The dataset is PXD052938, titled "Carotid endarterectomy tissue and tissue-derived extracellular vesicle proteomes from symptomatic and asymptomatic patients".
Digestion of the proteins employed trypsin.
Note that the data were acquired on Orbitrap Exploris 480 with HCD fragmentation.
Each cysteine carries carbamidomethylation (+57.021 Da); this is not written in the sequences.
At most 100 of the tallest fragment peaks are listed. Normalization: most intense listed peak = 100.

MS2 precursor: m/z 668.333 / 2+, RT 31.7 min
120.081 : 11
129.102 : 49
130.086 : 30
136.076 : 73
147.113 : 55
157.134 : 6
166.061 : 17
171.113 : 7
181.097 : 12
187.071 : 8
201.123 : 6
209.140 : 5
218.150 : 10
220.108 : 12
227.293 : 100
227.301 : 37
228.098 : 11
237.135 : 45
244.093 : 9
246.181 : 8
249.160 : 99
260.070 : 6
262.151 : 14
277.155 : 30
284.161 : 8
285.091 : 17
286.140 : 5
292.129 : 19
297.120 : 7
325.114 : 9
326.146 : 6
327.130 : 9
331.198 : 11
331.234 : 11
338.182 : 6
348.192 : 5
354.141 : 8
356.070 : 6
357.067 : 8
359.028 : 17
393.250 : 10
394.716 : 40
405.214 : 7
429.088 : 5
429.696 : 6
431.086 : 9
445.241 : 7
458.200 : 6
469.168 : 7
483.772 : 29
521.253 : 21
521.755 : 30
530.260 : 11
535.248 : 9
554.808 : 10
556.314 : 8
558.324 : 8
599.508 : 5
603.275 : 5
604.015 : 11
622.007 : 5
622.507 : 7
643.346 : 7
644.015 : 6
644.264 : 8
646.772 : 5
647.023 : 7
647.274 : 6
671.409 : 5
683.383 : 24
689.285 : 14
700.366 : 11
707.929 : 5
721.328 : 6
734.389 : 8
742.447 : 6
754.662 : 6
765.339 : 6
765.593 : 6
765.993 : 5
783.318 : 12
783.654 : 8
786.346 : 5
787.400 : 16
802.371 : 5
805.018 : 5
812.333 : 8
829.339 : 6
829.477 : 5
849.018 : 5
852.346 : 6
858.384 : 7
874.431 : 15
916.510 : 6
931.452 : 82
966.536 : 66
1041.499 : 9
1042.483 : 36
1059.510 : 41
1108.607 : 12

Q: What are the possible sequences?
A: IYQGSSGSYFVK (firm)

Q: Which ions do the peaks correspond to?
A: y1 at 147.113; y2 at 246.181; y3 at 393.250; y4 at 556.314; y5 at 643.346; y6 at 700.366; y7 at 787.400; y8 at 874.431; y9 at 931.452; y10 at 1059.510; y10++ at 530.260; b2 at 277.155; b3 at 405.214; y1-H2O at 129.102; y1-NH3 at 130.086; y10-H2O at 1041.499; y10-NH3 at 1042.483; y10-H2O++ at 521.253; y11-NH3++ at 603.275; a2 at 249.160; imm. F at 120.081; imm. Y at 136.076

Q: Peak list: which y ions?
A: y1, y2, y3, y4, y5, y6, y7, y8, y9 and y10.